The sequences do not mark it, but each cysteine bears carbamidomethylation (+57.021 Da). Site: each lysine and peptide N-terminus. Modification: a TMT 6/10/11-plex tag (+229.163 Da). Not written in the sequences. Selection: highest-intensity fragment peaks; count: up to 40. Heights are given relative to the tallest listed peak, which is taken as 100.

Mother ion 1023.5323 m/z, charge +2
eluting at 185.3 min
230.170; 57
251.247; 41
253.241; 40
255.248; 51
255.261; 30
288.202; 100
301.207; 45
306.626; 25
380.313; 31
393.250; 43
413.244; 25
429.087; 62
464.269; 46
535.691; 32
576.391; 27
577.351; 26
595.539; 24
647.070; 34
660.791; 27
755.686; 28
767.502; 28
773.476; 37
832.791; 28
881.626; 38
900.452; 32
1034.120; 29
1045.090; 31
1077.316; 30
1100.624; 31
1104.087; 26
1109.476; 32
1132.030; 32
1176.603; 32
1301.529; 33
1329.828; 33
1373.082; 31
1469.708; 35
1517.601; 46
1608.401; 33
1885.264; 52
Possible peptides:
1. AYLPVMESFGFTADLR | 90%
Formula: C92[13C]4H145N20[15N]O26S
Theoretical neutral mass: 2045.0495 Da
Precursor mass error: +0.3 ppm
Share of listed intensity explained: 24%
Cleavages seen: 5 of 15
Observed mass: 2045.050 Da
Order not shown by the fragments: P4-V5, M6-D14, L15-R16
Fragment annotation:
- 288.202: y2
- 230.170: cleaved tag
- 464.269: b2
- 301.207: b1
- 773.476: b5
- 1469.708: y13
- 577.351: b3

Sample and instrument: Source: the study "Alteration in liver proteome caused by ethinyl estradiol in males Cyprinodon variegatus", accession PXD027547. Organism(s): Cyprinodon variegatus. Sample details: run type: fraction series; material: liver; sex: male; TMT mix: 5 ethinyl estradiol 100 ng/L pools and 5 solvent control (DMSO) pools; time: 7 days exposure. The peptides result from digestion with trypsin. Instrument used: LTQ Orbitrap Elite.